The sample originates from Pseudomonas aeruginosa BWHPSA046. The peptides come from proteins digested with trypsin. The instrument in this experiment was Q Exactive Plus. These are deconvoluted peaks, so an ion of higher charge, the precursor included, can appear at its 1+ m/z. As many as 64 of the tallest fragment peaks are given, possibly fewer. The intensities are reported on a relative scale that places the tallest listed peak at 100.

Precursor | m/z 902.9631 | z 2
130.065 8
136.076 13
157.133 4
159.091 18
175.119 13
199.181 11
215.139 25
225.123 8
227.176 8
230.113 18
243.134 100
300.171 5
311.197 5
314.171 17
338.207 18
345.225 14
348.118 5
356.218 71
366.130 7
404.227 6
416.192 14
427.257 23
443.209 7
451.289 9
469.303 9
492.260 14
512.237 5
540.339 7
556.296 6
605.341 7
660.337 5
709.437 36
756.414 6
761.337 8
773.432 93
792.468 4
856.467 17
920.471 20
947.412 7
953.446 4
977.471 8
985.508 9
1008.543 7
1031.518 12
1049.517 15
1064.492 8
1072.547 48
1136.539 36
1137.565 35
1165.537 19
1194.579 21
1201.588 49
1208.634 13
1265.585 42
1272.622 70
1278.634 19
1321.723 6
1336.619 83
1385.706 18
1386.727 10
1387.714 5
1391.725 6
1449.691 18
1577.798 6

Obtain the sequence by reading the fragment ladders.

The precursor appears at m/z 902.9631 with charge 2+; its neutral mass is 1803.912 Da.

y series read C-terminus first; origin at water plus a proton (19.018):
y1 175.119: +156.101 = R
y3 345.225: +170.106 = maybe A + V, or G + L/I; order not shown
y4 492.260: +147.035 = M(+15.99)
y5 605.341: +113.081 = L/I
y7 773.432: +168.091 = maybe A + P; order not shown
y8 920.471: +147.039 = M(+15.99)
y9 1049.517: +129.046 = E
y10 1136.539: +87.022 = S
y11 1265.585: +129.046 = E
y12 1336.619: +71.034 = A
From the last y ion to the intact peptide (MH+): 468.30 = residues left unassigned

Series: b; read from: N-terminus; start: a proton (1.007):
b2 243.134: +242.127 = maybe E + L/I, or K + N; order not shown
b3 356.218: +113.084 = L/I
b4 469.303: +113.085 = L/I
b5 540.339: +71.036 = A
b7 756.414: +216.075 = maybe D + T, or E + S; order not shown

What the steps support is <gap 242.127>LLAESEM[Oxidation]<gap 168.091>LM[Oxidation]<gap 170.106>R; they leave the rest open. I and L are not distinguished.

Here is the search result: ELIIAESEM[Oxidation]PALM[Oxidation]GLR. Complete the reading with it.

242.127 = EL (calculated 242.127)
168.091 = PA (calculated 168.090)
170.106 = GL (calculated 170.106)
Peptide mass: 1803.911 Da (calculated).

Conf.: almost certain, 99%
Peak assignments: y1 = 175.119 | internal LI-CO = 199.181 | a2 = 215.139 | b2-H2O = 225.123 | internal LI = 227.176 | b2 = 243.134 | internal IAE = 314.171 | b3-H2O = 338.207 | y3 = 345.225 | b3 = 356.218 | internal IIAE = 427.257 | b4-H2O = 451.289 | b4 = 469.303 | y4 = 492.260 | b5 = 540.339 | y5 = 605.341 | y7-CH4SO = 709.437 | b7 = 756.414 | y7 = 773.432 | y8-CH4SO = 856.467 | y8 = 920.471 | y9-CH4SO = 985.508 | y9 = 1049.517 | y10-CH4SO = 1072.547 | y10 = 1136.539 | y11-CH4SO = 1201.588 | y11 = 1265.585 | y12-CH4SO = 1272.622 | y12 = 1336.619 | y13-CH4SO = 1385.706